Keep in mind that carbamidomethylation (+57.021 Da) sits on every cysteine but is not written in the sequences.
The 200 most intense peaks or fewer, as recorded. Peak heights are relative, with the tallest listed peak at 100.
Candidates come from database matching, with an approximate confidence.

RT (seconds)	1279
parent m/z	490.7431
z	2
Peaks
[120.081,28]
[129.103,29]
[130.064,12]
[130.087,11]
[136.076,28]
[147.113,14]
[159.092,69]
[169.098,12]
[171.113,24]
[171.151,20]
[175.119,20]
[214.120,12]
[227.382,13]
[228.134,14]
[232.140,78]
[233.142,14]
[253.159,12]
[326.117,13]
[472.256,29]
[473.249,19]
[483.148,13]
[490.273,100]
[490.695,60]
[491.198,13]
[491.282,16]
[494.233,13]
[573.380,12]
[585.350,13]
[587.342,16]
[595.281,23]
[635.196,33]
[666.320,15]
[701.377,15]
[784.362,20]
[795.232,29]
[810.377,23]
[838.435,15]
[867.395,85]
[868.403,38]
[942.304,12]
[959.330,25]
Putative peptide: IGGSATFN(+0.98)GR (confidence 99%)
Modified residues: deamidation on N8
Monoisotopic mass: 979.4723 Da
Precursor error: -0.7 ppm
Cleavages seen: 8 of 9
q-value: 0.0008
Protein match: Oligopeptide transport ATP-binding protein OppD (oppD, P76027)
Protein positions: 79-88
Protein's organism: Escherichia coli
Measured neutral mass: 979.472 Da
Stretches of unproven order: F7-N8
Peak assignments:
ion	m/z
F immonium	120.081
b2	171.113
y1	175.119
b3	228.134
y2	232.140
y2 M+1	233.142
y4	494.233
y5	595.281
y6	666.320
y8	810.377
y9	867.395
y9 M+1	868.403

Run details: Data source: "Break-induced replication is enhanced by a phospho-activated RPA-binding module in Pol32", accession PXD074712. Species in the dataset: Escherichia coli and Saccharomyces cerevisiae. Recorded for this sample: material: recombinant Trx-Pol32 RBM (aa 248-264) fusion protein expressed in E. coli; treatment: in vitro kinase reaction with TAP-tagged Cdc5. The enzyme used for digestion was trypsin. These are HCD spectra acquired on Orbitrap Exploris 480.